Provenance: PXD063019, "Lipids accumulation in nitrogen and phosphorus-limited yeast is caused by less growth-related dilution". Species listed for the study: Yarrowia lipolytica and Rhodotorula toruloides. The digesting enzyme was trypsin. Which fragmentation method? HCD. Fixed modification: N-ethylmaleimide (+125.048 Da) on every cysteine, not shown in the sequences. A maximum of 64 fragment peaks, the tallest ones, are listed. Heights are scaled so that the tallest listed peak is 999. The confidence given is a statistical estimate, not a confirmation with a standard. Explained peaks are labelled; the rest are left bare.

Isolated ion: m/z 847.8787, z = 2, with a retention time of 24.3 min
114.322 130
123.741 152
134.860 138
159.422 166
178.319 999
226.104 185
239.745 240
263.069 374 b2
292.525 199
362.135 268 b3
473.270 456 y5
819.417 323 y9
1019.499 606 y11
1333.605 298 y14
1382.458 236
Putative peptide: M(ox)DVDAQAESSTAPSAAK (prob. 0.90)
Modified residues: oxidation on M1 | Precursor mass error: -2.2 ppm | Matched intensity: 49% | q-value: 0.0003 | Order not fixed by the main ion series: M1-D2, D4-Q6, A7-E8, S9-A12, P13-K17